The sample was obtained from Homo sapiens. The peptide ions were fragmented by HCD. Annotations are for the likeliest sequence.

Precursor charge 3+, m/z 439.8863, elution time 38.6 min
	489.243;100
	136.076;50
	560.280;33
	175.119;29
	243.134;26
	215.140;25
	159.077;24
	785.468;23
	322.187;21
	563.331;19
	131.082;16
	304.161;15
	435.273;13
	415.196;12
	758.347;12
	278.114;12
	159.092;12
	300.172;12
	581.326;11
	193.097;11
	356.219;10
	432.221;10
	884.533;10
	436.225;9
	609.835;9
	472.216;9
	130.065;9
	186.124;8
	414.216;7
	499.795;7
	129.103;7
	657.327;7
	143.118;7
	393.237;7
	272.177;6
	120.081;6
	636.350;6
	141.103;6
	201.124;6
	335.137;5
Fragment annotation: y1 +R (175.119), y2 +E (304.161), y3 +Q (432.221), y4 +G (489.243), y5 +A (560.280), b2 +LQ[Deamidated] (243.134), b3 +L (356.219), b5 +WD (657.327), y3-NH3 (415.196), y4-NH3 (472.216), y7-H2O (758.347), a2 (215.140), int. LW-CO (272.177), int. LW (300.172), immonium W (159.092)
Potential peptides:
  LQ[Deamidated]LWDTAGQER [0.35]
  LQ[Deamidated]IWDTAGQER [0.35]
  IQ[Deamidated]LWDTAGQER [0.15]
  IQ[Deamidated]IWDTAGQER [0.15]
The sequence fits with Ile and with Leu.
Observed mass: 1316.637 Da